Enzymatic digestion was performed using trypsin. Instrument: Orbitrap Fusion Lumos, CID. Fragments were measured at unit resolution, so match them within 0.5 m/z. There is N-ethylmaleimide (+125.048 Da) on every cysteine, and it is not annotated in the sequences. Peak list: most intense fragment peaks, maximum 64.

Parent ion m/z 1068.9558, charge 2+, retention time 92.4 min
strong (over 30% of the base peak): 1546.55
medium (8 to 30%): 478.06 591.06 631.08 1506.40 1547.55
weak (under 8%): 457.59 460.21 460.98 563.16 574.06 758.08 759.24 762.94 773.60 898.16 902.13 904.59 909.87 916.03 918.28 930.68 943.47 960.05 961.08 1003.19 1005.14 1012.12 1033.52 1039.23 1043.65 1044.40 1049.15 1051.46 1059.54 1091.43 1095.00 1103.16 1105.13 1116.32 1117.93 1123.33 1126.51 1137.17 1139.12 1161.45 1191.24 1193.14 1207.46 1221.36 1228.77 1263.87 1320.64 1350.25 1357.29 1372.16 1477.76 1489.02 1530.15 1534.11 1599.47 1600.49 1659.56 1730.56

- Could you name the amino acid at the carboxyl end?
  Arginine (R)

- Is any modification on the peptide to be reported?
  None.

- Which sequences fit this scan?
  NYEAIPCSEDMQPLMDR
Probability correct: 0.99
Close rivals: -

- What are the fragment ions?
  478.06 is b4, 563.16 is a5, 574.06 is b5-NH3, 591.06 is b5, 631.08 is y5, 759.24 is y6, 898.16 is b7-H2O, 1003.19 is b8, 1116.32 is y9-H2O, 1221.36 is y10, 1506.40 is b12, 1546.55 is y12, 1547.55 is y12 isotope, 1659.56 is y13, 1730.56 is y14

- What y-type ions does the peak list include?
  y5, y6, y10, y12, y13 and y14.

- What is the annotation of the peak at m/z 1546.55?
  The peak at m/z 1546.55 is y12: the last 12 residues (PCSEDMQPLMDR), charge 1+.

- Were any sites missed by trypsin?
  No.